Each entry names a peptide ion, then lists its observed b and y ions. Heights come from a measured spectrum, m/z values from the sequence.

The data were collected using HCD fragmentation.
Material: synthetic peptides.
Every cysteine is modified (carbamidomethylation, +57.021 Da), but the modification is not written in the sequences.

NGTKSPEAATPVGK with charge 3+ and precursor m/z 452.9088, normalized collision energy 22
147.1128 200 <y1>
172.0717 1000 <b2>
200.6314 1400 <y4++>
204.1343 1500 <y2>
251.1552 1600 <y5++>
273.1194 400 <b3>
286.6738 600 <y6++>
293.1532 700 <b6++>
303.2027 400 <y3>
322.1923 1200 <y7++>
357.6745 1800 <b7++>
393.1931 2199 <b8++>
400.2554 9999 <y4>
428.7116 1500 <b9++>
435.2400 2099 <y9++>
478.7560 900 <y10++>
479.2354 1200 <b10++>
488.2463 1000 <b5>
501.3031 6201 <y5>
542.8035 1400 <y11++>
572.3402 6298 <y6>
593.3273 2700 <y12++>
621.8381 6098 <y13++>
643.3774 7499 <y7>
714.3417 3000 <b7>
772.4199 600 <y8>
785.3788 1800 <b8>
856.4159 1300 <b9>
869.4727 800 <y9>
956.5048 500 <y10>
957.4636 200 <b10>

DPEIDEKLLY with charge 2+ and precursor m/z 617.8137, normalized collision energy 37
182.0812 4699 <y1>
213.0870 6498 <b2>
295.1652 1899 <y2>
342.1296 9999 <b3>
447.2526 300 <y7++>
455.2137 1999 <b4>
536.3442 900 <y4>
570.2406 1100 <b5>
665.3868 500 <y5>
699.2832 1500 <b6>
780.4138 600 <y6>
827.3781 600 <b7>
940.4622 1500 <b8>
1053.5463 300 <b9>

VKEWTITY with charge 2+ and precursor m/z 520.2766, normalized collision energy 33
182.0812 9999 <y1>
228.1707 500 <b2>
283.1288 5600 <y2>
357.2133 500 <b3>
543.2925 400 <b4>
644.3402 1100 <b5>
757.4243 1000 <b6>
858.4720 900 <b7>
940.4775 400 <y7>

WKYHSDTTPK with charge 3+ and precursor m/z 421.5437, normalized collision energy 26
147.1128 1300 <y1>
244.1656 6098 <y2>
308.1555 800 <b4++>
315.1815 100 <b2>
324.6636 300 <y6++>
345.2133 500 <y3>
351.6715 300 <b5++>
393.1931 3300 <y7++>
409.1850 600 <b6++>
446.2609 2700 <y4>
459.7089 400 <b7++>
474.7247 9799 <y8++>
510.2327 1899 <b8++>
538.7722 9999 <y9++>
558.7591 300 <b9++>
561.2878 1600 <y5>
615.3038 500 <b4>
648.3199 6298 <y6>
785.3788 2400 <y7>
948.4421 1000 <y8>
1019.4581 500 <b8>

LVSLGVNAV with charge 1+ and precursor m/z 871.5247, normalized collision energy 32
189.1234 889 <y2>
213.1598 5331 <b2>
300.1918 7778 <b3>
303.1663 4777 <y3>
402.2347 1000 <y4>
413.2758 555 <b4>
459.2562 1222 <y5>
470.2973 9999 <b5>
569.3657 2110 <b6>
572.3402 1999 <y6>
659.3723 1666 <y7>
683.4086 1222 <b7>
754.4457 3554 <b8>

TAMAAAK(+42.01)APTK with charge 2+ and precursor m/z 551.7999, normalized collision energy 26
147.1128 300 <y1>
173.0921 4699 <b2>
248.1605 100 <y2>
304.1326 3401 <b3>
345.2133 2099 <y3>
364.7187 500 <y7++>
375.1697 1899 <b4>
400.2372 300 <y8++>
416.2504 1800 <y4>
446.2068 800 <b5>
465.7575 3501 <y9++>
501.2761 200 <y10++>
517.2439 400 <b6>
586.3559 3000 <y5>
657.3930 6401 <y6>
687.3494 300 <b7>
728.4301 9999 <y7>
758.3865 300 <b8>
799.4672 9301 <y8>
930.5077 5000 <y9>
1001.5448 200 <y10>

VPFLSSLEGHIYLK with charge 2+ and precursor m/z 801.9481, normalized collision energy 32
147.1128 2500 <y1>
197.1284 5297 <b2>
260.1969 1899 <y2>
344.1969 4599 <b3>
423.2602 3300 <y3>
457.2809 1899 <b4>
534.2797 2500 <b10++>
536.3442 1100 <y4>
544.3130 500 <b5>
573.8113 500 <y10++>
590.8217 1600 <b11++>
630.3533 1000 <y11++>
672.3533 1100 <b12++>
673.4032 1000 <y5>
703.8876 700 <y12++>
730.4246 2900 <y6>
752.4139 6401 <y13++>
859.4672 3300 <y7>
873.4716 400 <b8>
930.4931 400 <b9>
972.5513 2300 <y8>
1059.5834 4299 <y9>
1067.5520 1100 <b10>
1146.6154 9999 <y10>
1180.6361 700 <b11>
1259.6995 5200 <y11>
1343.6995 400 <b12>
1406.7678 3899 <y12>
1503.8206 600 <y13>

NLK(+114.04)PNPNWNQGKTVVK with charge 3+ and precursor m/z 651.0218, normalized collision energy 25
147.1128 400 <y1>
228.1343 400 <b2>
246.1812 200 <y2>
470.2722 3401 <b3>
530.3009 100 <y9++>
631.4138 200 <y6>
635.8488 1800 <y11++>
681.3679 200 <b5>
692.8702 300 <y12++>
741.3966 9999 <y13++>
759.4723 200 <y7>
862.4656 2700 <y14++>
873.5153 400 <y8>
892.4636 100 <b7>
1059.5946 300 <y9>
1270.6902 300 <y11>

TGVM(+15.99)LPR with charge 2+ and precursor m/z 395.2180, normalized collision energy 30
159.0764 3200 <b2>
175.1190 1000 <y1>
258.1448 1400 <b3>
266.6492 1100 <y4++>
272.1717 3000 <y2>
316.1834 1600 <y5++>
344.6942 400 <y6++>
385.2558 4299 <y3>
405.1802 600 <b4>
532.2912 9999 <y4>
631.3596 2099 <y5>
688.3810 3701 <y6>

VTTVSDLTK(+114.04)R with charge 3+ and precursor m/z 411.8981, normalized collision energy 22
175.1190 600 <y1>
201.1234 6401 <b2>
259.6559 900 <y3++>
302.1711 200 <b3>
316.1979 1100 <y4++>
417.2568 1400 <y2>
466.7616 1999 <y7++>
517.2855 4399 <y8++>
518.3045 5000 <y3>
567.8093 4899 <y9++>
603.2985 1200 <b6>
631.3886 1400 <y4>
746.4155 1800 <y5>
833.4476 9999 <y6>
932.5160 1400 <y7>

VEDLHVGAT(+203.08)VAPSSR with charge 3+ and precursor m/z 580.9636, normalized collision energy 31
175.1190 600 <y1>
223.6215 1100 <y4++>
229.1183 1200 <b2>
259.1401 300 <y5++>
262.1510 300 <y2>
344.1452 3899 <b3>
349.1830 400 <y3>
446.2358 7201 <y4>
457.2293 900 <b4>
517.2729 4299 <y5>
594.2882 9999 <b5>
616.3413 2199 <y6>
648.3275 100 <b11++>
693.3566 8398 <b6>
750.3781 1200 <b7>
821.4152 1500 <b8>

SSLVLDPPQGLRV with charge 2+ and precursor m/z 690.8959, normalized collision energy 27
175.0713 100 <b2>
274.1874 300 <y2>
288.1554 2600 <b3>
383.7321 1300 <y7++>
387.2238 2800 <b4>
444.2929 200 <y4>
500.3079 700 <b5>
547.3218 100 <y10++>
615.3348 700 <b6>
669.4042 400 <y6>
766.4570 9999 <y7>
881.4839 2099 <y8>
994.5680 1899 <y9>
1093.6365 500 <y10>